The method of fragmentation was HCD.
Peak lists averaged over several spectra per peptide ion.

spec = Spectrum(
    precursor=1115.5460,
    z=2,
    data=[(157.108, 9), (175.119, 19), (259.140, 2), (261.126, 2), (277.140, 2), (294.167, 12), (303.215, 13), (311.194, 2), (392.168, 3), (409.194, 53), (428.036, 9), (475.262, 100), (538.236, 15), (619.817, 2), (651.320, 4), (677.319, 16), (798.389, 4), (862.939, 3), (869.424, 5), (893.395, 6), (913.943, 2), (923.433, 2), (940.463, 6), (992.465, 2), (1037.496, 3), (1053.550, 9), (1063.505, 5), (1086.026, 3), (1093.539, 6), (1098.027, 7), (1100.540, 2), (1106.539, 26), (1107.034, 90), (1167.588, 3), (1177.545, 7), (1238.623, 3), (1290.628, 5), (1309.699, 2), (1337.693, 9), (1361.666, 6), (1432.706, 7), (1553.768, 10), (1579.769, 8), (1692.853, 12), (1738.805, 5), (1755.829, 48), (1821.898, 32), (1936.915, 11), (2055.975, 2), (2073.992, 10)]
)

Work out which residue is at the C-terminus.
R, that is, arginine.

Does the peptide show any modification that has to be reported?
No, nothing to report.

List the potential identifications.
RHDEIFAAINAVSESDAQTR 99%

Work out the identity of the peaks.
175.119 = y1 +R, 475.262 = y4 +AQT, 677.319 = y6 +SD, 893.395 = y8 +SE, 992.465 = y9 +V, 1063.505 = y10 +A, 1177.545 = y11 +N, 1290.628 = y12 +I, 1361.666 = y13 +A, 1432.706 = y14 +A, 1579.769 = y15 +F, 1692.853 = y16 +I, 1821.898 = y17 +E, 1936.915 = y18 +D, 2073.992 = y19 +H, 1037.496 = y19++, 294.167 = b2 +RH, 409.194 = b3 +D, 538.236 = b4 +E, 651.320 = b5 +I, 798.389 = b6 +F, 869.424 = b7 +A, 940.463 = b8 +A, 1053.550 = b9 +I, 1167.588 = b10 +N, 1238.623 = b11 +A, 619.817 = b11++, 1337.693 = b12 +V, 1553.768 = b14 +SE, 1755.829 = b16 +SD, 913.943 = b17++ +A, 2055.975 = b19 +QT, 157.108 = y1-H2O, 259.140 = y2-NH3, 277.140 = b2-NH3, 392.168 = b3-NH3, 923.433 = b8-NH3, 1738.805 = b16-NH3, 1309.699 = a12, 1106.539 = p-H2O++, 1107.034 = p-NH3++